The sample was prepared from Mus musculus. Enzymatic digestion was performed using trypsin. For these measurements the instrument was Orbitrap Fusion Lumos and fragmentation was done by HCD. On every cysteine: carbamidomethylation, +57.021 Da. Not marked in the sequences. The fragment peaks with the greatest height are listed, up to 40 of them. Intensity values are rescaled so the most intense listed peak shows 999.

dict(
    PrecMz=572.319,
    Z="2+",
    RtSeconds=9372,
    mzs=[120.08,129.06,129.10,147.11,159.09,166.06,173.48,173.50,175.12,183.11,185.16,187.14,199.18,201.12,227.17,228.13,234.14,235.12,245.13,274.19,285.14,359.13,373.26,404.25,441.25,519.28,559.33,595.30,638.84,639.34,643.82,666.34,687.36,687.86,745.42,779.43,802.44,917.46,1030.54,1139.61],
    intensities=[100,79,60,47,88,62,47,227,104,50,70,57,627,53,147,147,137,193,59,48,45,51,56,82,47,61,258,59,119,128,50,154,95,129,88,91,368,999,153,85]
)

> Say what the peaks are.
175.12 y1 +R
274.19 y2 +V
373.26 y3 +V
559.33 y4 +W
745.42 y5 +W
802.44 y6 +G
917.46 y7 +D
1030.54 y8 +L
227.17 b2 +LL
199.18 a2
359.13 DGW internal
159.09 immonium W

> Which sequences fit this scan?
1. LLDGWWVVR, very high
Probably co-isolated: GAVLPHFNVLFDGLSK (3+), giving b2 129.06, y1 147.11, b3 228.13, y2 234.14, y4 404.25, y5 519.28, y6 666.34, y7 779.43, y10 1139.61